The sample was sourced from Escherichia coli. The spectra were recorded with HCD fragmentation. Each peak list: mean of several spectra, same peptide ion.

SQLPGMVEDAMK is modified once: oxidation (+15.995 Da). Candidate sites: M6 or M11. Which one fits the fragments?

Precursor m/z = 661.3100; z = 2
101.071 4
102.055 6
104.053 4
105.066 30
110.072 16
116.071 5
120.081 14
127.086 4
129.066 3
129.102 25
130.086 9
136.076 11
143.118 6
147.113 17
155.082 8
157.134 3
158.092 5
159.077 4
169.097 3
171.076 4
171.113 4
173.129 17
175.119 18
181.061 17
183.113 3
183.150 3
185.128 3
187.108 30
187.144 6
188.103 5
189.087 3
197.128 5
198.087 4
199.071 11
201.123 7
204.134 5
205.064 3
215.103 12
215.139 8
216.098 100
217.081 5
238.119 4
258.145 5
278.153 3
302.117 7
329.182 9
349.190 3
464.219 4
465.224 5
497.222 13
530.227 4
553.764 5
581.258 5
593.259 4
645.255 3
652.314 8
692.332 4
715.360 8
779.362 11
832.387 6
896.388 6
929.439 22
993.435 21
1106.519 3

It is on M6, making the peptide SQLPGM[Oxidation]VEDAMK. y4+ at 464.219, y5+ at 593.259 and y6+ at 692.332 can be matched with the modification on M6, but not with it on M11.

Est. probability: 99%
Identified fragments: 101.071 -> Q immonium; 102.055 -> E immonium; 104.053 -> M immonium; 129.102 -> y1-H2O+; 130.086 -> y1-NH3+; 147.113 -> y1+; 188.103 -> a2+; 198.087 -> b2-H2O+; 199.071 -> b2-NH3+; 216.098 -> b2+; 278.153 -> y2+; 302.117 -> internal PGM[Oxidation]; 329.182 -> b3+; 349.190 -> y3+; 464.219 -> y4+; 465.224 -> y9-CH4SO++; 497.222 -> y9++; 530.227 -> internal PGM[Oxidation]VE; 553.764 -> y10++; 593.259 -> y5+; 645.255 -> internal PGM[Oxidation]VED; 692.332 -> y6+; 832.387 -> y8-CH4SO+; 896.388 -> y8+; 929.439 -> y9-CH4SO+; 993.435 -> y9+; 1106.519 -> y10+